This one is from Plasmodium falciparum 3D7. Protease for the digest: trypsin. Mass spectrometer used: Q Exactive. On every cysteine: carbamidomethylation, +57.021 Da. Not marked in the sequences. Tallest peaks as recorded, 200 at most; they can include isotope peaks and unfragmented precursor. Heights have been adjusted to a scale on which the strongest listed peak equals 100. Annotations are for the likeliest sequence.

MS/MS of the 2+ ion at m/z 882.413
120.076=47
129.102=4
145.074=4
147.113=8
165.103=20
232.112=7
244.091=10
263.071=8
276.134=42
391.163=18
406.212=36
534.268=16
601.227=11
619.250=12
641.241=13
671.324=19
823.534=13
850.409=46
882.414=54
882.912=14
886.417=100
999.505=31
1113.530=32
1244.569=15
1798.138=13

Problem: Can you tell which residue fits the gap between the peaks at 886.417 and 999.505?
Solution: That is a gap of 113.088, so it matches leucine or isoleucine (L/I) (residue mass 113.084).

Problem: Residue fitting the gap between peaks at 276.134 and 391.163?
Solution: gap=115.029; residue=aspartate (D); residue mass=115.027

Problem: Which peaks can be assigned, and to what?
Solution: y1 +K = 147.113, y3 +CV = 406.212, y4 +Q = 534.268, y5 +H = 671.324, y7 +SQ = 886.417, y8 +I = 999.505, y9 +N = 1113.530, b2 +FQ = 276.134, b3 +D = 391.163, y1-18 = 129.102, prec-64(2+) = 850.409, prec(2+) = 882.414, internal-QD = 244.091, internal-DM(ox) = 263.071, prec(2+) 13C = 882.912

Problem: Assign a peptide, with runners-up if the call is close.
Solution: FQDM(ox)LNISQHQCVK, confident

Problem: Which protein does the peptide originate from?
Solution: Merozoite surface protein 1 (MSP1, Q8I0U8), residues 1602 to 1615.

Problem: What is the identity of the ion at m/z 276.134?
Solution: At m/z 276.134: b2, corresponding to the first 2 residues (FQ), charge 1+.